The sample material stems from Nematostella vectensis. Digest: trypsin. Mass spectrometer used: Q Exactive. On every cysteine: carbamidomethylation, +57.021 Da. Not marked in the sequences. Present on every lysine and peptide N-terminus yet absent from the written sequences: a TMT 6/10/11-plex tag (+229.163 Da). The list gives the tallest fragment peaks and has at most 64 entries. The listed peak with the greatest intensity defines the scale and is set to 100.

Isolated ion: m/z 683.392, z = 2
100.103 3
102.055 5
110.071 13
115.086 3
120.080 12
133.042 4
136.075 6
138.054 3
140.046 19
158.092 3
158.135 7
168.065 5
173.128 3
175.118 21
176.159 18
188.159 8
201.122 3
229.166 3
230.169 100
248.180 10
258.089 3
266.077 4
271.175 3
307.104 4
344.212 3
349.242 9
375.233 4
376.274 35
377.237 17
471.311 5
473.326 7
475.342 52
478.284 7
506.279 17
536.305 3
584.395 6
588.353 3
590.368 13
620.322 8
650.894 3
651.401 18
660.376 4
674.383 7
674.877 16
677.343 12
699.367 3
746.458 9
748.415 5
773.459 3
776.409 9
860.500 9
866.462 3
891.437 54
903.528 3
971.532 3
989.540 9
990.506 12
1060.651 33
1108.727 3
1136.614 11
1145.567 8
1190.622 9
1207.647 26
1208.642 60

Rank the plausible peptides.
FENGVDVK (99%)

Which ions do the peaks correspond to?
230.169 = whole tag; 891.437 = b6; 475.342 = y2; 376.274 = y1; 506.279 = b2; 377.237 = b1; 674.877 = precursor-NH3^2; 590.368 = y3; 990.506 = b7; 120.080 = Imm-F; 677.343 = b4; 746.458 = y5; 860.500 = y6; 349.242 = a1; 776.409 = b5; 989.540 = y7; 620.322 = b3; 478.284 = a2; 674.383 = precursor-H2O^2; 748.415 = a5; 102.055 = Imm-E; 971.532 = y7-H2O

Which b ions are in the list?
b1, b2, b3, b4, b5, b6 and b7.